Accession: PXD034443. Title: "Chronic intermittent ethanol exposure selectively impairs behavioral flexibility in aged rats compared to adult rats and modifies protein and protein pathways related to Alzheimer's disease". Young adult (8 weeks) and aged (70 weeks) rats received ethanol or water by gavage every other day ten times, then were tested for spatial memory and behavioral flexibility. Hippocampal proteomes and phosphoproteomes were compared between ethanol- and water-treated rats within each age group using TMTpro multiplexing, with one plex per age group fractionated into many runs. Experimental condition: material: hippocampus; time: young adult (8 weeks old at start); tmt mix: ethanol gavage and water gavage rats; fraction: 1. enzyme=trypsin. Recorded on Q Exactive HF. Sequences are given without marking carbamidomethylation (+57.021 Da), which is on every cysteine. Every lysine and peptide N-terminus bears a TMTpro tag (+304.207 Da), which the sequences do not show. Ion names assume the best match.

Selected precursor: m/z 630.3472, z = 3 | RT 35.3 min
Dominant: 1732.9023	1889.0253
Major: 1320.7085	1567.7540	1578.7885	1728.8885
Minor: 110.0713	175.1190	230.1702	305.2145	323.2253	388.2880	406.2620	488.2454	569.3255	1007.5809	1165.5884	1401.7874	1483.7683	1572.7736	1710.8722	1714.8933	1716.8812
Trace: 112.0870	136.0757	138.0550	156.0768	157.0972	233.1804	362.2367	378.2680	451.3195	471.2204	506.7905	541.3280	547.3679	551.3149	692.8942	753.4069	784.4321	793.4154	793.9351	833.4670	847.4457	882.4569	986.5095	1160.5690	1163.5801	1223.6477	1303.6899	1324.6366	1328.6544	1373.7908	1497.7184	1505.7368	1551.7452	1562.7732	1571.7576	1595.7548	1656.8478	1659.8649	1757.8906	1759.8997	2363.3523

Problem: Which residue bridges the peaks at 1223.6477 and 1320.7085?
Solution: A residue mass of 97.0528, that of proline (P), matches the observed gap of 97.0608.

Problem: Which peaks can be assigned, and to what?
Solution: 112.09 [imm. R-NH3]; 136.08 [imm. Y]; 175.12 [y1]; 305.21 [tag ion]; 378.27 [a1]; 406.26 [b1]; 471.22 [y4-NH3]; 488.25 [y4]; 541.33 [a2]; 551.31 [b2-H2O]; 569.33 [b2]; 753.41 [b4]; 784.43 [b9-H2O^2]; 833.47 [internal PSESK]; 882.46 [b5]; 1007.58 [y6]; 1223.65 [y8]; 1303.69 [y9-NH3]; 1320.71 [y9]; 1373.79 [a7]; 1401.79 [b7]; 1483.77 [y10]; 1889.03 [precursor]

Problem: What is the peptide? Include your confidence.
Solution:
1. TYPSESKPSER	secure

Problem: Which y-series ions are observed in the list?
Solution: y1, y4, y6, y8, y9 and y10.

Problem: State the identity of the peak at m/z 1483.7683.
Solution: The ion y10 accounts for m/z 1483.7683: the last 10 residues (YPSESKPSER), charge 1+.